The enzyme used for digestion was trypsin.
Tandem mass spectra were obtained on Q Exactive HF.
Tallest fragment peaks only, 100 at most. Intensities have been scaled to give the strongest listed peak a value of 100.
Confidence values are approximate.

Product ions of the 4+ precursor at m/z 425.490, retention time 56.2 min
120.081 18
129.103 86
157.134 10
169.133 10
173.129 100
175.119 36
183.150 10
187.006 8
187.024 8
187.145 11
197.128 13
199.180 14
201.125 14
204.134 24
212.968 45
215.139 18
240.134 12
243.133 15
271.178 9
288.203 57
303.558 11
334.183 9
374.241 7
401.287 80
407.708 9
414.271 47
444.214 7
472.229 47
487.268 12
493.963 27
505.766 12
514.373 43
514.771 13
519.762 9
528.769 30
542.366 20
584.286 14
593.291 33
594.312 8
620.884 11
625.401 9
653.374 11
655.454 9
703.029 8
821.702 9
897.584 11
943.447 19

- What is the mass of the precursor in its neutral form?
  It is 1697.931 Da, since (m/z − 1.00728) × 4 gives that value.

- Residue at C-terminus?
  That is arginine (R).

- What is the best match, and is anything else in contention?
  SKRDPTEEIEILLR (99%)

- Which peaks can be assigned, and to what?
  175.119,y1
271.178,y2-NH3
288.203,y2
334.183,b6-H2O 2+
401.287,y3
407.708,b7 2+
472.229,b8 2+
487.268,b4
514.373,y4
519.762,b9-H2O 2+
528.769,b9 2+
584.286,b10-H2O 2+
593.291,b10 2+
625.401,y5-H2O
943.447,b8

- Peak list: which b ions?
  b4, b7, b8, b9 and b10.